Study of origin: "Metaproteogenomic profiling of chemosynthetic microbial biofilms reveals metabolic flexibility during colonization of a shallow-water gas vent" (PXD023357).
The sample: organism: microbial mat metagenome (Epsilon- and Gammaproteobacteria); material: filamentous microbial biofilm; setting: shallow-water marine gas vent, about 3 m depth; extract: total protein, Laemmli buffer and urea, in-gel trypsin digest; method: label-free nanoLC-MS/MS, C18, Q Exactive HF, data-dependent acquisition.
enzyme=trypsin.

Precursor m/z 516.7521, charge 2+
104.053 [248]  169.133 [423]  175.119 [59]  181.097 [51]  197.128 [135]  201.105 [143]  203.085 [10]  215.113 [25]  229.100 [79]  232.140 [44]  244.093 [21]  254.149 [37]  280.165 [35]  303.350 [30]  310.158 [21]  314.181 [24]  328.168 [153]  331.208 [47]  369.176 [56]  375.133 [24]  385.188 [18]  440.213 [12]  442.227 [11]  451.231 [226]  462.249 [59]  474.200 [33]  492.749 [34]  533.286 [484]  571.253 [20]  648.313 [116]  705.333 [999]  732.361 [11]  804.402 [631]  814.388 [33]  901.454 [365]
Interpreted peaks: 104.05 is imm(M) | 169.13 is internal PV-CO | 175.12 is y1 | 197.13 is internal PV | 201.11 is a2 | 203.09 is internal AM | 215.11 is y2-NH3 | 229.10 is b2 | 232.14 is y2 | 244.09 is internal GDA | 254.15 is internal PVG | 310.16 is b3-H2O | 314.18 is y3-NH3 | 328.17 is b3 | 331.21 is y3 | 369.18 is internal PVGD | 375.13 is internal GDAM | 385.19 is b4 | 440.21 is internal PVGDA | 442.23 is y9-H2O++ | 451.23 is y9++ | 462.25 is y4 | 533.29 is y5 | 571.25 is b6 | 648.31 is y6 | 705.33 is y7 | 804.40 is y8 | 901.45 is y9
Potential peptides: {"MPVGDAMVGR": "firm, 99%"}
Modified residues: none
Calculated mass: 1031.4892 Da
Backbone bonds with an ion: 9 of 9
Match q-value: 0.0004
Neutral mass: 1031.490 Da